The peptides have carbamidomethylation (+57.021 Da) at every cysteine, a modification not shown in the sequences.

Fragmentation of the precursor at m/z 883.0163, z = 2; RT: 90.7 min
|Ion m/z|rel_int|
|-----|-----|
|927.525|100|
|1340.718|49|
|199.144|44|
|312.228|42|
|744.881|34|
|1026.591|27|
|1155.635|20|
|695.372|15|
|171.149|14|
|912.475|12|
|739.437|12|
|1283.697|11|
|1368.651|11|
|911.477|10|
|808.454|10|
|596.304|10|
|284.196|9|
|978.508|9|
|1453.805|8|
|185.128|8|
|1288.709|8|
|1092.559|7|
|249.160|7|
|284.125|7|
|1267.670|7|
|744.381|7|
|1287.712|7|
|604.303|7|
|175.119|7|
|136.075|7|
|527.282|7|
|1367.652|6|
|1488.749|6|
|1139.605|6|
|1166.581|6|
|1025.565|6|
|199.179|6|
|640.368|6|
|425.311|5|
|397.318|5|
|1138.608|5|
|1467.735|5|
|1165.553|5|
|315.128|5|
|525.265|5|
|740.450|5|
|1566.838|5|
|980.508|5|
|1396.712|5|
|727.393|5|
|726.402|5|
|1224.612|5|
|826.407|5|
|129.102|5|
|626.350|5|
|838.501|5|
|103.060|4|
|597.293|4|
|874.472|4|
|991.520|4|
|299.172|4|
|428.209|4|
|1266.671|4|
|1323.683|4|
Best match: VVLIGQEVPEASIAIAR (0.99)
Chemical formula: C79H137N21O24
Calculated monoisotopic mass: 1764.0145 Da
Backbone bonds with an ion: 8 of 16
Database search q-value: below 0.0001
Neutral mass: 1764.018 Da
Order taken from the database: P9-A16
Fragment matches:
mz,ion
927.525,y9
1340.718,y13
199.144,b2
312.228,b3
1026.591,y10
1155.635,y11
171.149,a2
739.437,b7
1283.697,y12
284.196,int(LIG)
1453.805,y14
185.128,int(IA)
175.119,y1
1139.605,y11-NH3 iso1
425.311,b4
397.318,a4
1138.608,y11-NH3
315.128,int(GQE)
838.501,b8
299.172,int(IGQ)
1266.671,y12-NH3
1323.683,y13-NH3

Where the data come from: Digested with trypsin. Acquired on Orbitrap Exploris 480 with HCD.